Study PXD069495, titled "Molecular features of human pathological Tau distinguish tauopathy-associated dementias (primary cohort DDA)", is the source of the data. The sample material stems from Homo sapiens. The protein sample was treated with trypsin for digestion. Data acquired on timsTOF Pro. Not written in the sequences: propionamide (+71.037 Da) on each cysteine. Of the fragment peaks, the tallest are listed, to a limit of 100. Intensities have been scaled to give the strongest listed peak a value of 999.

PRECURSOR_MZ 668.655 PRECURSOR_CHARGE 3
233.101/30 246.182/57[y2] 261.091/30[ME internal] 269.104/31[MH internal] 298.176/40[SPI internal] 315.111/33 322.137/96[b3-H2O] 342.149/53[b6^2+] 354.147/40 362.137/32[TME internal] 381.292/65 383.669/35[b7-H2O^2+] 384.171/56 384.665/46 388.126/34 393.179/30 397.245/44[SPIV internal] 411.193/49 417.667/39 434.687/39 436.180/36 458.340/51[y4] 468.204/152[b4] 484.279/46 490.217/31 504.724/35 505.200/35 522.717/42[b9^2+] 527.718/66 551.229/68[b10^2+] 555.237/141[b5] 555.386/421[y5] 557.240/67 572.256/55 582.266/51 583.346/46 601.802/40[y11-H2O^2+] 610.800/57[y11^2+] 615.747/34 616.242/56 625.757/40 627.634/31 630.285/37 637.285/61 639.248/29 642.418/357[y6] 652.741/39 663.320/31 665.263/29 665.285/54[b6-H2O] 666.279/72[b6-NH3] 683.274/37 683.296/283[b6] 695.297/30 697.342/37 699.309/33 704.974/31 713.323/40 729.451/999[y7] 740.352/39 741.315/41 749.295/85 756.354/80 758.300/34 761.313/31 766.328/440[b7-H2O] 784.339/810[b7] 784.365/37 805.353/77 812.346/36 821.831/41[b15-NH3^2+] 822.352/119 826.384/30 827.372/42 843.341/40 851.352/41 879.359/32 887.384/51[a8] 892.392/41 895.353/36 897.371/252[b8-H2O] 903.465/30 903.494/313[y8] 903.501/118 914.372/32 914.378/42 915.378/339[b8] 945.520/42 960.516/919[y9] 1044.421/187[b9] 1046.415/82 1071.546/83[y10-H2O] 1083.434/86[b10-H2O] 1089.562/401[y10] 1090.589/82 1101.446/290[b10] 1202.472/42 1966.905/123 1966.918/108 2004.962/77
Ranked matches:
- AMHQSQTMEGCSSPIVVK, secure
Formula: C82H138N24O28S3; Monoisotopic mass: 2002.9275 Da; Share of listed intensity explained: 70%; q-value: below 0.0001; Protein: CUGBP Elav-like family member 2 (CELF2, O95319); Protein positions: 191-208; Taxon: Homo sapiens; Observed mass: 2002.943 Da; Order not shown by the fragments: A1-Q4, I15-V16, V17-K18